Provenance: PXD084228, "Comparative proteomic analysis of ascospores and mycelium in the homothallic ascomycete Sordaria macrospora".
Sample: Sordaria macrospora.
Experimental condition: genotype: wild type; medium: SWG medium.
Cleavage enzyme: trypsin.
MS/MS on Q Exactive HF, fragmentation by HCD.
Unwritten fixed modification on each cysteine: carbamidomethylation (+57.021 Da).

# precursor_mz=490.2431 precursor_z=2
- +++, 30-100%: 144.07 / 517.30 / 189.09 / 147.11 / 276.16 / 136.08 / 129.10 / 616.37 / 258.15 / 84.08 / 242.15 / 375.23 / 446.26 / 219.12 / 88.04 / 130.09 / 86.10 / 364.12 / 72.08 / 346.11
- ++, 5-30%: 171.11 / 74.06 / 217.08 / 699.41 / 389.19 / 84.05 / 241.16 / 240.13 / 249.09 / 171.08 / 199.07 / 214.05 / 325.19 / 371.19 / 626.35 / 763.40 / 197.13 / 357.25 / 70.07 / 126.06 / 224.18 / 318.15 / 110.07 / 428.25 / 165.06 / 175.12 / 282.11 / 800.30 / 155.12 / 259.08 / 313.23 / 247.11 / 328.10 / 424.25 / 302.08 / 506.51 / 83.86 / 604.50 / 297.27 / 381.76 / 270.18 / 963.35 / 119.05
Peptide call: DTM[Oxidation]VAAVEK 99%
Molecular formula: C40H70N10O16S
Precursor mass error: +2.5 ppm
Bond coverage: 7 of 8
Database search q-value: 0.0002
Protein's organism: Sordaria macrospora
Observed mass: 978.472 Da
Assigned peaks: y_1 147.11, y_2 276.16, y_3 375.23, y_4 446.26, y_5 517.30, y_6 616.37, y_7 763.40, b_2 217.08, b_3 364.12, y_1-H2O 129.10, y_1-NH3 130.09, y_2-H2O 258.15, y_4-H2O 428.25, y_7-CH4SO 699.41, b_2-H2O 199.07, b_3-H2O 346.11, a_1 88.04, a_2 189.09, VA internal 171.11, M[Oxidation]V-CO internal 219.12, VAA internal 242.15, M[Oxidation]V internal 247.11, TM[Oxidation] internal 249.09, M[Oxidation]VA internal 318.15, AAVE internal 371.19, M[Oxidation]VAA internal 389.19, Imm-V 72.08, Imm-T 74.06, Imm-E-H2O 84.05, Imm-K-NH3 84.08